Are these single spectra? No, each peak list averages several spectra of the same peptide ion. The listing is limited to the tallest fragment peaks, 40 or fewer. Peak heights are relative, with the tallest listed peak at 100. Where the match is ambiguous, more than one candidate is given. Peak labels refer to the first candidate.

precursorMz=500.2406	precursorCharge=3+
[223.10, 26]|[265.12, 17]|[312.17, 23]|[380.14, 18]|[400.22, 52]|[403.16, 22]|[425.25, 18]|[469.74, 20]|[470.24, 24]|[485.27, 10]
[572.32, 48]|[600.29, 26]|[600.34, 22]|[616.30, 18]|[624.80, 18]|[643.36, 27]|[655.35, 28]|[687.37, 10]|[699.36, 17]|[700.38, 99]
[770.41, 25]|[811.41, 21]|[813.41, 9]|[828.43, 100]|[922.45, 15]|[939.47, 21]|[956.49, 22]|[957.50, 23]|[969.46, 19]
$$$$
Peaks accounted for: 312.17 = y2, 425.25 = y3, 572.32 = y4, 643.36 = y5, 700.38 = y6, 828.43 = y7, 956.49 = y8, 624.80 = y10^2, 380.14 = b3, 811.41 = y7-17, 939.47 = y8-17, 470.24 = y8-17^2, 223.10 = a2, 957.50 = y8 isotope
Rank 1: SYEYQQGAFIHR (secure)
Theoretical neutral mass: 1497.7001 Da; Explained intensity: 61%; Bond coverage: 9 of 11; Order not shown by the fragments: S1-Y2, H11-R12

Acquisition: Derived from Zea mays. Fragment ions were generated by CID.